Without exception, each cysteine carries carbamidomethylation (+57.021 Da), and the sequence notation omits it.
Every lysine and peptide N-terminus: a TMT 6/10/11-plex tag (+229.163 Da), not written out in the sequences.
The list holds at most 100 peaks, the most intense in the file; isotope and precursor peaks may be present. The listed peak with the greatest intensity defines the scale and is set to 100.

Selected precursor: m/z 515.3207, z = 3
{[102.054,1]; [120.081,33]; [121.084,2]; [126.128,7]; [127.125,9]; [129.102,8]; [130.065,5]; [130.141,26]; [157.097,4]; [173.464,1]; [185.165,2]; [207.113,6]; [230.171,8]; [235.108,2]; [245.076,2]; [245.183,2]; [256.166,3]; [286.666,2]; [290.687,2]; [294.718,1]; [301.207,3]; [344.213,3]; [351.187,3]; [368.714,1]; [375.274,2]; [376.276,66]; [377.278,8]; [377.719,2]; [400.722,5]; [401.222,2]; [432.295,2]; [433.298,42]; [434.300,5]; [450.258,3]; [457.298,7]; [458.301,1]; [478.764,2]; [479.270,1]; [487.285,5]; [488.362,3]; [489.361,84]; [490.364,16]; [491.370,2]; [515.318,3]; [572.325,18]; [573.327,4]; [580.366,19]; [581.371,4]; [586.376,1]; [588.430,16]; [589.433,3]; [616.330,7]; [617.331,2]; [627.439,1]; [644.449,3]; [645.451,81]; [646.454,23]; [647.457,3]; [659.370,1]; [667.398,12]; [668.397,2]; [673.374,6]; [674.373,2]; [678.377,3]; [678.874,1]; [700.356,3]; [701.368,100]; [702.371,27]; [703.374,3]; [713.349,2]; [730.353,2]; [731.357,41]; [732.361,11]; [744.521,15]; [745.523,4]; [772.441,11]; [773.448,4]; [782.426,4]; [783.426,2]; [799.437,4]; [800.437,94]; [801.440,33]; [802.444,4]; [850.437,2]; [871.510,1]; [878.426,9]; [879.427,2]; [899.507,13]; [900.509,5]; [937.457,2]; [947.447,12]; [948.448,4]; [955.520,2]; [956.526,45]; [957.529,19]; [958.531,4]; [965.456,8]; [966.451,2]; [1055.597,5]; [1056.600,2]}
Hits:
1) NIDEVVGVLK [very strong]
Molecular formula: C64[13C]8H124N14[15N]2O20
Calculated monoisotopic mass: 1542.9387 Da
Matched intensity: 73%
Cleavages seen: 9 of 9
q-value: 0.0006
Peak labels: 701.368 [b4], 800.437 [b5], 489.361 [y2], 645.451 [y4], 376.276 [y1], 956.526 [b7], 801.440 [b5 M+1], 702.371 [b4 M+1], 130.141 [reporter ion], 646.454 [y4 M+1], 957.529 [b7 M+1], 572.325 [b3], 490.364 [y2 M+1], 588.430 [y3], 744.521 [y5], 899.507 [b6], 772.441 [a5], 127.125 [reporter ion], 377.278 [y1 M+1], 230.171 [intact tag], 129.102 [int VG-CO], 126.128 [reporter ion], 457.298 [b2], 673.374 [a4], 1055.597 [b8], 900.509 [b6 M+1], 802.444 [b5 M+2], 157.097 [int VG], 745.523 [y5 M+1], 782.426 [b5-H2O], 573.327 [b3 M+1], 958.531 [b7 M+2], 773.448 [a5 M+1], 589.433 [y3 M+1], 256.166 [int VVG], 647.457 [y4 M+2], 703.374 [b4 M+2], 344.213 [b1], 515.318 [p(3+)], 1056.600 [b8 M+1], 245.183 [y2(2+)], 245.076 [int DE], 674.373 [a4 M+1], 783.426 [b5-H2O M+1], 491.370 [y2 M+2], 871.510 [a6], 458.301 [b2 M+1], 102.054 [immonium E], 627.439 [y4-H2O], 294.718 [y3(2+)]
Likely also present: AWEDFSFGK, 3+, precursor 515.61. Ions: 433.298 [y2], 487.285 [b2], 580.366 [y3], 616.330 [b3], 667.398 [y4], 731.357 [b4], 878.426 [b5], 965.456 [b6]

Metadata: Sampled organism(s): Chlamydomonas reinhardtii. Experimental condition: material: extracellular vesicles from culture medium. Peptides were produced with trypsin as the protease. The measurements used Orbitrap Fusion as the mass spectrometer and HCD for fragmentation.